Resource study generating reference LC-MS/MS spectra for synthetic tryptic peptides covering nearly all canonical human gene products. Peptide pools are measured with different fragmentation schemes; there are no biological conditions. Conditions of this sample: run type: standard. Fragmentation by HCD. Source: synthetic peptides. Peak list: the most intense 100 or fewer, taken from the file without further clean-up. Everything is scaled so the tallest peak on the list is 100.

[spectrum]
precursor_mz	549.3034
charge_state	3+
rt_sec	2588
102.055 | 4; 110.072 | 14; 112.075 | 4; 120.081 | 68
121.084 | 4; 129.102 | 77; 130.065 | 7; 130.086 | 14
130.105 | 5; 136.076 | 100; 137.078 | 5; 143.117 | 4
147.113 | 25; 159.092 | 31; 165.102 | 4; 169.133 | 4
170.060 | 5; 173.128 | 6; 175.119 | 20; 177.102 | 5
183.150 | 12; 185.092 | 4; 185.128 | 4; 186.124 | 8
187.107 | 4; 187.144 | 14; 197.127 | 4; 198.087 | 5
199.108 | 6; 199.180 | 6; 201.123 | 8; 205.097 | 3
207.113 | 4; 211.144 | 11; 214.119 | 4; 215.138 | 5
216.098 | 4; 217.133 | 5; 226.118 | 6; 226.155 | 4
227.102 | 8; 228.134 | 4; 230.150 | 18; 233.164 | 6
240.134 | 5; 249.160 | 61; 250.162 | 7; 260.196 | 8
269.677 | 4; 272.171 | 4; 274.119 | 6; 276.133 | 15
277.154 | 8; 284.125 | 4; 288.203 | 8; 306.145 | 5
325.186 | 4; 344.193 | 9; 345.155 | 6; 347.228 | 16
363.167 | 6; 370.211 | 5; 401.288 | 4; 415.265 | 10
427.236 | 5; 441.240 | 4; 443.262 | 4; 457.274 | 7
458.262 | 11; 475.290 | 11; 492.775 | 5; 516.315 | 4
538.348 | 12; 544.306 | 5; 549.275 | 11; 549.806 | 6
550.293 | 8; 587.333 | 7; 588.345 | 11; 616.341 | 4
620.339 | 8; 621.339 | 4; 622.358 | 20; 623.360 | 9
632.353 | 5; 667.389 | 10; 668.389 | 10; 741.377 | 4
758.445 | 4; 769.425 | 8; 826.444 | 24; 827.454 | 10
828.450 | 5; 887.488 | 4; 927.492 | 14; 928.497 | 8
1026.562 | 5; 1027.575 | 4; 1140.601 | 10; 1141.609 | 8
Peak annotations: 147.113 = y1; 260.196 = y2; 347.228 = y3; 475.290 = y4; 622.358 = y5; 769.425 = y6; 826.444 = y7; 927.492 = y8; 1026.562 = y9; 1140.601 = y10; 277.154 = b2; 620.339 = b5; 129.102 = y1-H2O; 130.086 = y1-NH3; 457.274 = y4-H2O; 458.262 = y4-NH3; 249.160 = a2; 173.128 = internal-VT-CO; 177.102 = internal-GF-CO; 186.124 = internal-NV-CO; 187.144 = internal-IT-CO; 197.127 = internal-IT-H2O; 198.087 = internal-QS-H2O; 201.123 = internal-VT; 205.097 = internal-GF; 214.119 = internal-NV; 215.138 = internal-IT; 216.098 = internal-QS; 230.150 = internal-TK; 276.133 = internal-FQ; 306.145 = internal-TGF; 344.193 = internal-TKN; 345.155 = internal-FQS-H2O; 363.167 = internal-FQS; 443.262 = internal-TKNV; 120.081 = F immonium; 136.076 = Y immonium; 121.084 = F immonium iso1; 130.105 = y1-H2O iso1; 137.078 = Y immonium iso1; 250.162 = a2 iso1; 621.339 = b5 iso1; 623.360 = y5 iso1; 827.454 = y7 iso1; 828.450 = y7 iso2; 928.497 = y8 iso1; 1141.609 = y10 iso1
Interpretation: YITKNVTGFFQSLK
Confidence: near certain
Error: +0.5 ppm
Intensity explained: 66%
Measured neutral mass: 1644.888 Da
Order not fixed by the main ion series: Y1-I2, T3-K4